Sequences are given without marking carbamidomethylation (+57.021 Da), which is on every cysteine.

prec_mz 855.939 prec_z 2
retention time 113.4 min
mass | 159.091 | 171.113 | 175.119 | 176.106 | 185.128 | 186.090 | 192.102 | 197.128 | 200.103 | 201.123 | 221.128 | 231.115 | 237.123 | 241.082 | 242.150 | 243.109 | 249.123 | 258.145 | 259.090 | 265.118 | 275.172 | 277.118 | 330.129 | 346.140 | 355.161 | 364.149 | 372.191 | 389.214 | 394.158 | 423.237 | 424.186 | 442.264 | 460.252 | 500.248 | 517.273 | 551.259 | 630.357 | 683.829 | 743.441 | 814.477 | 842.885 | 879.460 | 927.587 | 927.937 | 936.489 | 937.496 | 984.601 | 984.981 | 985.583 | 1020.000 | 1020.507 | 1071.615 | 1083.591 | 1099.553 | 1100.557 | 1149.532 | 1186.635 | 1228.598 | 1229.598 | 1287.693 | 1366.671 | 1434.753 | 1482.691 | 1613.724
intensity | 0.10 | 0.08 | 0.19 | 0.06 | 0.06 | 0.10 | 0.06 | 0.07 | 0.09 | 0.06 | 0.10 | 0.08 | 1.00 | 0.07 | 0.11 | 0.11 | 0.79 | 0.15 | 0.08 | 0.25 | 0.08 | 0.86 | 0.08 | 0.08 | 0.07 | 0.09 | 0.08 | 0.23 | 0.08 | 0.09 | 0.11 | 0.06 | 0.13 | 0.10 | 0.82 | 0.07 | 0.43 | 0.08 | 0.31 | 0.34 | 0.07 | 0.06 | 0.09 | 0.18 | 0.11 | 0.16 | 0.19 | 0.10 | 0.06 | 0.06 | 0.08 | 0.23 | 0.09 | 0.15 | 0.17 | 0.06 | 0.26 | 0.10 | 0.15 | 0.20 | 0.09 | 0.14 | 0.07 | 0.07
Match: FEFTDSGLALIGANQK (prob. 0.99)
Monoisotopic mass: 1709.8625 Da
Intensity explained: 54%
Bonds covered: 11 of 15
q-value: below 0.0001
From protein: Uncharacterized protein (SPO0628a, V5UYD9)
Protein's organism: Ruegeria pomeroyi
Matched peaks: [(275.172, "y2"), (389.214, "y3"), (460.252, "y4"), (517.273, "y5"), (630.357, "y6"), (743.441, "y7"), (814.477, "y8"), (1071.615, "y11"), (1186.635, "y12"), (1287.693, "y13"), (1434.753, "y14"), (277.118, "b2"), (424.186, "b3"), (258.145, "y2-NH3"), (372.191, "y3-NH3"), (500.248, "y5-NH3"), (249.123, "a2"), (171.113, "GL internal"), (185.128, "LA internal"), (242.150, "GLA internal"), (243.109, "NQ internal"), (346.140, "FTD-H2O internal"), (364.149, "FTD internal")]

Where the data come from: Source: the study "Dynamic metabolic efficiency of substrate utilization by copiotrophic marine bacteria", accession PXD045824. Species in the dataset: Alteromonas macleodii and Ruegeria pomeroyi DSS-3. Experimental condition: strain: DSS-3; material: cells; medium: acetate. Peptides were generated by digestion with trypsin. Instrument of acquisition: Orbitrap Fusion.